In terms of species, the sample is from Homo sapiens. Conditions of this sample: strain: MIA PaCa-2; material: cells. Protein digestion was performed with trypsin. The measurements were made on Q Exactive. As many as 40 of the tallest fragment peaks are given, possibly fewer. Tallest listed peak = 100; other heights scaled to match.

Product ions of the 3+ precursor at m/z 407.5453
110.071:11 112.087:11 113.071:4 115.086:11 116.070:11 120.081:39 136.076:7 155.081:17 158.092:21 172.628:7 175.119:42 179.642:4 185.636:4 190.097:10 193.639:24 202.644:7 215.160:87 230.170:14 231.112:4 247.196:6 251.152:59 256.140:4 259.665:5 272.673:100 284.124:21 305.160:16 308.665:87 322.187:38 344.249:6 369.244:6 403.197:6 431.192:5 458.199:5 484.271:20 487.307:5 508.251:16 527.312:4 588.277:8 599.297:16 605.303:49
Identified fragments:
| m/z | ion |
|---|---|
| 308.67 | b3(2+) |
| 251.15 | b2(2+) |
| 605.30 | y5 |
| 175.12 | y1 |
| 120.08 | immonium F |
| 322.19 | y2 |
| 193.64 | b1(2+) |
| 158.09 | y1-17 |
| 284.12 | int. PGE |
| 484.27 | b2-17 |
| 155.08 | int. PG |
| 599.30 | b3-17 |
| 508.25 | y4 |
| 305.16 | y2-17 |
| 230.17 | intact tag |
| 112.09 | immonium R-17 |
| 588.28 | y5-17 |
| 431.19 | int. PGEF |
Rank 1: (+229.16)-RDDPGEFR
How sure: 0.99
Competing matches: -
Precursor error: -0.6 ppm
Cleavages seen: 6 of 7
Organism: Homo sapiens